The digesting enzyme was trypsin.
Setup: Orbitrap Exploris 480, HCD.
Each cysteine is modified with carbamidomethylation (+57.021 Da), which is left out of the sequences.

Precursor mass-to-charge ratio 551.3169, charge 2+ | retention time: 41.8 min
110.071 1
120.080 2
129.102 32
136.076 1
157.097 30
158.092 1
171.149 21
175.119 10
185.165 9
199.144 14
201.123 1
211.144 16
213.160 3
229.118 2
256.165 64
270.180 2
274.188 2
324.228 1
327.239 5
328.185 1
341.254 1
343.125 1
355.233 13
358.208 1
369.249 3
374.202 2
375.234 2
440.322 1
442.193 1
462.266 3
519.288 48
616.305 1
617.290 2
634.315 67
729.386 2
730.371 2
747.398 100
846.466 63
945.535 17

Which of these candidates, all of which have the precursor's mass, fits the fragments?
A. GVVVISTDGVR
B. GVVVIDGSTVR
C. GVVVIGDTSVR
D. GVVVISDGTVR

Answer: B
Looking at matched b and y ions, we get 10 for A, 13 for B, 11 for C and 11 for D.

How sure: near certain, 99%
Ion assignments: 129.102 a(2)+; 157.097 b(2)+; 158.092 y(1)-NH3+; 171.149 int VV-CO; 175.119 y(1)+; 185.165 int VI-CO; 199.144 int VV; 201.123 int TV; 213.160 int VI; 229.118 int ID; 256.165 b(3)+; 274.188 y(2)+; 327.239 a(4)+; 328.185 int VID; 355.233 b(4)+; 358.208 y(3)-NH3+; 374.202 y(7)++; 375.234 y(3)+; 462.266 y(4)+; 519.288 y(5)+; 616.305 y(6)-H2O+; 617.290 y(6)-NH3+; 634.315 y(6)+; 729.386 y(7)-H2O+; 730.371 y(7)-NH3+; 747.398 y(7)+; 846.466 y(8)+; 945.535 y(9)+